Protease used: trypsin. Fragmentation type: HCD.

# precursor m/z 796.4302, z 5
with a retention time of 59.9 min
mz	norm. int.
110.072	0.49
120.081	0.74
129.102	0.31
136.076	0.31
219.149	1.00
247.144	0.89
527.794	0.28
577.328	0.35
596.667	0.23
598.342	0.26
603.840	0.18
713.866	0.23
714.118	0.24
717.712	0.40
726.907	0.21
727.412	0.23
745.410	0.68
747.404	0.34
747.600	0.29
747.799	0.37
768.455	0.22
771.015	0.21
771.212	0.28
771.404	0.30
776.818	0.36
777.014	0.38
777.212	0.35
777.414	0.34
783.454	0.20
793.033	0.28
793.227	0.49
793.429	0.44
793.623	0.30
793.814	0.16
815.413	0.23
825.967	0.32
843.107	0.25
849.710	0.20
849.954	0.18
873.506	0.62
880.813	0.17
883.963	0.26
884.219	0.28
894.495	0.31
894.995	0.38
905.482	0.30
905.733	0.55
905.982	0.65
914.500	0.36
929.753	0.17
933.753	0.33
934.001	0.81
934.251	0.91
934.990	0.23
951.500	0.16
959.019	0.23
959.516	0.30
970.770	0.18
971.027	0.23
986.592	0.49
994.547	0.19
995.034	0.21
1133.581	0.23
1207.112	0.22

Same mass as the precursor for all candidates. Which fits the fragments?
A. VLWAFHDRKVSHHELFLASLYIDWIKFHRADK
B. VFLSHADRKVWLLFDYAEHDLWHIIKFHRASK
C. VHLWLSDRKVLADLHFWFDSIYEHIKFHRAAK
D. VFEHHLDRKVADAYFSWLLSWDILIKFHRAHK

B

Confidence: 99%
Fragment annotation: 598.34 is y_5, 745.41 is y_6, 873.51 is y_7, 986.59 is y_8, 768.46 is y_12++, 825.97 is y_13++, 894.50 is y_14++, 596.67 is y_14+++, 959.02 is y_15++, 717.71 is y_17+++, 1133.58 is y_18++, 1207.11 is y_19++, 247.14 is b_2, 527.79 is b_9++, 577.33 is b_10++, 726.91 is b_12++, 783.45 is b_13++, 914.50 is b_15++, 129.10 is y_1-H2O, 905.98 is b_15-NH3++, 219.15 is a_2, 110.07 is immonium H, 120.08 is immonium F, 136.08 is immonium Y, 727.41 is b_12++ isotope, 895.00 is y_14++ isotope, 959.52 is y_15++ isotope